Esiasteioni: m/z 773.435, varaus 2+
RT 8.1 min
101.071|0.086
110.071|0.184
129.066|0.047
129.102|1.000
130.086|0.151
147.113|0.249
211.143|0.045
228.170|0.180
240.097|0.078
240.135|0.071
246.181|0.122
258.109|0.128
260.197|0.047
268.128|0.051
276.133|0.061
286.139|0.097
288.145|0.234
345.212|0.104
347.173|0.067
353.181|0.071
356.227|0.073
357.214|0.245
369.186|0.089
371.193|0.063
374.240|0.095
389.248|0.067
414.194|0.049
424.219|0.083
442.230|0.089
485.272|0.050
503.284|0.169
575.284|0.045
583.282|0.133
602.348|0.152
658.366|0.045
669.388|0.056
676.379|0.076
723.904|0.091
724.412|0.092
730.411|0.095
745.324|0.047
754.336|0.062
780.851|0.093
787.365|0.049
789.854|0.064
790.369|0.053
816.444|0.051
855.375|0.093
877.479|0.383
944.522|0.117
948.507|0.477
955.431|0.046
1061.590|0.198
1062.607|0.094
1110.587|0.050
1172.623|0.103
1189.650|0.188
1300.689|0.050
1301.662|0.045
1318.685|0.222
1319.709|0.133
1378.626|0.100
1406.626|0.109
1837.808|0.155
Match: VKEQLAFQVEQVK
Reliability: 0.99
PTMs: none
Calculated mass: 1544.8562 Da
Backbone bonds with an ion: 12 of 12
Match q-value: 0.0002
Neutral mass: 1544.855 Da
Order not fixed by the main ion series: none
Marked peaks:
147.113: y1 +K
246.181: y2 +V
374.240: y3 +Q
503.284: y4 +E
602.348: y5 +V
730.411: y6 +Q
877.479: y7 +F
948.507: y8 +A
1061.590: y9 +L
1189.650: y10 +Q
1318.685: y11 +E
723.904: y12++ +K
228.170: b2 +VK
357.214: b3 +E
485.272: b4 +Q
669.388: b6 +LA
944.522: b8 +FQ
1172.623: b10 +VE
1300.689: b11 +Q
129.102: y1-H2O
130.086: y1-NH3
356.227: y3-H2O
1301.662: y11-NH3
211.143: b2-NH3
240.097: int. EQ-H2O
258.109: int. EQ
276.133: int. FQ
347.173: int. AFQ
353.181: int. EQL-H2O
371.193: int. EQL
442.230: int. EQLA
101.071: immonium Q
724.412: y12++ M+1

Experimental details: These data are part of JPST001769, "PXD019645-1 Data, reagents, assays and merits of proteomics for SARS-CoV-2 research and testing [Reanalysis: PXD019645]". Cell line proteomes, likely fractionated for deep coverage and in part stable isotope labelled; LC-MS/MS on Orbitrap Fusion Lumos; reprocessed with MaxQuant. Proteins were subjected to digestion with trypsin. Acquired on Orbitrap Fusion Lumos.